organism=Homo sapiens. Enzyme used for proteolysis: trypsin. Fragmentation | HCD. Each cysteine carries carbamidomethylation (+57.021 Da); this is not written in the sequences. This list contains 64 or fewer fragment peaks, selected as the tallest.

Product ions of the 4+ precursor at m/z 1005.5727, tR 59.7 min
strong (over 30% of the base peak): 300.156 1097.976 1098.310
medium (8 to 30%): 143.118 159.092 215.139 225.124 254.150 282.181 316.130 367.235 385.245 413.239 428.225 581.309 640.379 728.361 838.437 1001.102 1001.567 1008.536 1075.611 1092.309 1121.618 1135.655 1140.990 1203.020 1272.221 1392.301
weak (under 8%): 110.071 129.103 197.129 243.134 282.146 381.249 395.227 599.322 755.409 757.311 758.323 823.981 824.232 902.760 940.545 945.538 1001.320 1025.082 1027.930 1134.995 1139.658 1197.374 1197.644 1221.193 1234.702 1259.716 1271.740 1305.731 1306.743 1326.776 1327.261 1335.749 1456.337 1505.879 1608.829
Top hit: ELGIWEPLAVKLQTYKTAVETAVLLLRIDDIVSGHK (confidence 99%)
Chemical formula: C185H304N46O53
Precursor error: +2.7 ppm
Explained intensity: 71%
Backbone bonds with an ion: 17 of 35
Observed mass: 4018.262 Da
Order taken from the database: E1-L2, P7-L8, Q13-T14, A18-D29, I31-V32, S33-K36
Explained peaks:
ion	m/z
immonium H	110.071
y1-18	129.103
immonium W	159.092
a2	215.139
b2-18	225.124
b2	243.134
b3-18	282.146
internal-PLA	282.181
b3	300.156
internal-WE	316.130
internal-PLAV	381.249
a4	385.245
b4-18	395.227
b4	413.239
y4	428.225
b5-18	581.309
b5	599.322
y6	640.379
b6	728.361
y7	755.409
parent-17(4+)	1001.320
parent-17(4+)+i	1001.567
y19(2+)	1025.082
y28(3+)	1027.930
y20(2+)	1075.611
y30(3+)	1097.976
y30(3+)+i	1098.310
y10-18	1121.618
y21(2+)	1139.658
y31(3+)	1140.990
y32(3+)	1203.020
y22(2+)	1221.193
y11-18	1234.702
y34(3+)	1259.716
y24(2+)	1335.749
y25(2+)	1392.301
y26(2+)	1456.337
y27(2+)	1505.879